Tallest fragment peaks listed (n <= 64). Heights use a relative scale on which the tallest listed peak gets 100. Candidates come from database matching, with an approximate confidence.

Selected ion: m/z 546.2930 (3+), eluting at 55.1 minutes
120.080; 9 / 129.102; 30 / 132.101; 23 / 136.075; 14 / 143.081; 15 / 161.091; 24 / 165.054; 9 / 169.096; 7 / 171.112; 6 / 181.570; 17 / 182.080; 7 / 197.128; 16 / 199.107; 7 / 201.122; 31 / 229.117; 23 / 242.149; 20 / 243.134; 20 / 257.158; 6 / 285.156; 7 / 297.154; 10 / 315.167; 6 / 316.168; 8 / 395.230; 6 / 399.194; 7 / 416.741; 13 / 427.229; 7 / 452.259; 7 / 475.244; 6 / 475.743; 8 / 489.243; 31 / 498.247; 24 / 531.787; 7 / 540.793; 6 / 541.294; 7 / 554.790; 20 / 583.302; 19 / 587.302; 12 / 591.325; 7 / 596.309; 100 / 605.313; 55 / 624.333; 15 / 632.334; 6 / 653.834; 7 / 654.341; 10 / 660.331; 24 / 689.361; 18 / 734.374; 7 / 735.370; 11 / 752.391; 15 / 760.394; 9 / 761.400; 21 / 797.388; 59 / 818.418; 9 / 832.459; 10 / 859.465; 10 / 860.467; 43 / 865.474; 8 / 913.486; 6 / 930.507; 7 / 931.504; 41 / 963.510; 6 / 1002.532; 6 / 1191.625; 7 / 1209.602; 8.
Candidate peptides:
1) SSLRTDHPTLTPAQL (confidence 0.99)
Elemental formula: C70H117N21O24
Precursor mass error: -0.5 ppm
Backbone bonds with an ion: 8 of 14
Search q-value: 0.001
Ion assignments:
ion	m/z
y1	132.101
b6	660.331
b7	797.388
b7 2+	399.194
b9 2+	498.247
b10 2+	554.790
b11	1209.602
b11 2+	605.313
b12 2+	653.834
b13 2+	689.361
y2-H2O	242.149
y2-NH3	243.134
b4-NH3	427.229
b9-H2O 2+	489.243
b11-H2O	1191.625
b11-H2O 2+	596.309
a6	632.334
internal-PA	169.096
internal-PT-CO	171.112
internal-PT	199.107
internal-SL	201.122
internal-PAQ	297.154
b12 2+ isotope	654.341

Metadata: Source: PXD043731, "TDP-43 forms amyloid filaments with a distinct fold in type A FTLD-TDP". This one is from Homo sapiens. Peptides were generated by digestion with chymotrypsin. Setup: Orbitrap Eclipse, HCD.